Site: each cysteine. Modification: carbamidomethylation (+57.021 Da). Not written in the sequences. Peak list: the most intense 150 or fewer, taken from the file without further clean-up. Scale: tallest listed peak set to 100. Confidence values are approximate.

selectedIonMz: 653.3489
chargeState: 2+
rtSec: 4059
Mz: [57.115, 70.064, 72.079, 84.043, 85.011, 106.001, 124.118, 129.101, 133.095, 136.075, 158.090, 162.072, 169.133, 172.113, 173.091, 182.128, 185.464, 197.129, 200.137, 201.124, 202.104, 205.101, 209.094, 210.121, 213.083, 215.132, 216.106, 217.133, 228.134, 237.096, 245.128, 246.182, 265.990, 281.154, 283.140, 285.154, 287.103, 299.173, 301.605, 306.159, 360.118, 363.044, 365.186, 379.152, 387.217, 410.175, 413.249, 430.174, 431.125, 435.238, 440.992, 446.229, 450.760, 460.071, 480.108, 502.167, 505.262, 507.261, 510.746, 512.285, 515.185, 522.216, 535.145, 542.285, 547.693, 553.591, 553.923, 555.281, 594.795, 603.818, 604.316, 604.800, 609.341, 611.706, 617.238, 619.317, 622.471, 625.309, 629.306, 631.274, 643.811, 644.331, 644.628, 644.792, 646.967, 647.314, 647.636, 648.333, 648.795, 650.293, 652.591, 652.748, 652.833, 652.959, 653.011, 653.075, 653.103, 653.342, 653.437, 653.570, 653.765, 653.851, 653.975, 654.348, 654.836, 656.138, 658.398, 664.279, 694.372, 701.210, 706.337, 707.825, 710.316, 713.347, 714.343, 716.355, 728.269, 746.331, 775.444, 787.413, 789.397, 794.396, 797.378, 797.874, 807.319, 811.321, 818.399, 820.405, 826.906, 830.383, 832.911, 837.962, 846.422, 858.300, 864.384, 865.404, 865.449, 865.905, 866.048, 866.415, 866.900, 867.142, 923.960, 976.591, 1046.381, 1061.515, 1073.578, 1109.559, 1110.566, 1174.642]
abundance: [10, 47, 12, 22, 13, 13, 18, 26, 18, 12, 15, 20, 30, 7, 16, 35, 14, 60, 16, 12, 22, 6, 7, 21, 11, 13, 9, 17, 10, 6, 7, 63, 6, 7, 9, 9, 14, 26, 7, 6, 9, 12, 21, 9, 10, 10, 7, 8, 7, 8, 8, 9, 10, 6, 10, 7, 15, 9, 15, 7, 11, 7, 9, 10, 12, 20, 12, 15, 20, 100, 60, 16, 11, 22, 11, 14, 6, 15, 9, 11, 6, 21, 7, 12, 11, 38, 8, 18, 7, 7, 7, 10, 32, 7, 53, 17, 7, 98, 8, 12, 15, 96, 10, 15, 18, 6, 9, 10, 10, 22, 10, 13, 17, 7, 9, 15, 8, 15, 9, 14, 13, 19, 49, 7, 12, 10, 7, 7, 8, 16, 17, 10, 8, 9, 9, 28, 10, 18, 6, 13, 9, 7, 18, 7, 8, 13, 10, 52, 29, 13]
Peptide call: VPPFATQFGDVK [probable]
Calculated monoisotopic mass: 1304.6765 Da
Explained intensity: 23%
Backbone bonds with an ion: 5 of 11
From protein: 3-methyl-2-oxobutanoate hydroxymethyltransferase (panB, I3R834)
Organism: Haloferax mediterranei
Peak assignments:
  246.18 y2 +VK
  794.40 y7
  865.45 y8 +A
  1109.56 y10 +PF
  555.28 y10(2+)
  603.82 y11(2+) +P
  197.13 b2 +VP
  512.29 b5 +PFA
  129.10 y1-18
  594.80 y11-18(2+)
  169.13 a2
  644.33 parent-18(2+)
  70.06 immonium P
  72.08 immonium V
  604.32 y11(2+) isotope
  1110.57 y10 isotope

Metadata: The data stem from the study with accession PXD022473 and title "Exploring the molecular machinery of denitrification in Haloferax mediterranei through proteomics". Taxonomy: Haloferax mediterranei ATCC 33500. Sample details: strain: R-4 (ATCC 33500); material: membrane fraction (detergent micelles); genotype: wild type; treatment: anaerobic with 50 mM nitrate (denitrifying); time: 6 days anaerobic incubation; medium: 20% salt water with 0.5% yeast extract; extract: Triton X-100 solubilised membrane proteins; method: reversed-phase peptide LC, positive ESI QTOF, Auto MS/MS. Digestion of the proteins employed trypsin. Fragmented using CID.